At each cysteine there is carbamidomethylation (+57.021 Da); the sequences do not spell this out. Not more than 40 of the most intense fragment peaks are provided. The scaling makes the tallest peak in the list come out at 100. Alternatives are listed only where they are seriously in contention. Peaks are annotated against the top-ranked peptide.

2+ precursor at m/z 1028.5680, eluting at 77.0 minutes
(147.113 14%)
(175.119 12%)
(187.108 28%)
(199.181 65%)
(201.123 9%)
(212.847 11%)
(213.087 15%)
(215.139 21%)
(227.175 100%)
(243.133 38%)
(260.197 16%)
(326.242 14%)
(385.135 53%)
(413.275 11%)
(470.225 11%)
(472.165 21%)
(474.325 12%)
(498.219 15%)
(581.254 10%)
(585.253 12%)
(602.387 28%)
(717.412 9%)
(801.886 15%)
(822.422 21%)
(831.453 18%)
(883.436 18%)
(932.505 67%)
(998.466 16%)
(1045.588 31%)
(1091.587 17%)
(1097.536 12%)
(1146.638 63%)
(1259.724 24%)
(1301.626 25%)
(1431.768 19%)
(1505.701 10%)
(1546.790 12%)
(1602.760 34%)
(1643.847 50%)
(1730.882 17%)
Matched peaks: y1 +K 147.113 | y2 +L 260.197 | y4 +TI 474.325 | y6 +GA 602.387 | y7 +D 717.412 | y8 +N 831.453 | y9 +T 932.505 | y10 +I 1045.588 | y11 +T 1146.638 | y12 +I 1259.724 | y14 +GD 1431.768 | y15 +D 1546.790 | y16 +P 1643.847 | y16^2 822.422 | y17 +S 1730.882 | b2 +LL 227.175 | b3 +V 326.242 | b4 +S 413.275 | a2 199.181 | int VS 187.108 | int PD 213.087 | int IT 215.139 | int PDGD 385.135 | int PDGDI 498.219
Peptide call: LLVSPDGDITITNDGATILK, probability 90%
Share of listed intensity explained: 73%
Bonds covered: 15 of 19
Measured neutral mass: 2055.121 Da
Stretches of unproven order: G7-D8, G15-A16, T17-I18

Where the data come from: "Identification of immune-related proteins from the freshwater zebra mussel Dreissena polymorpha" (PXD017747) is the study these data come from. The material is from Dreissena polymorpha. The protease here was trypsin. The experiment used Q Exactive HF as its mass spectrometer.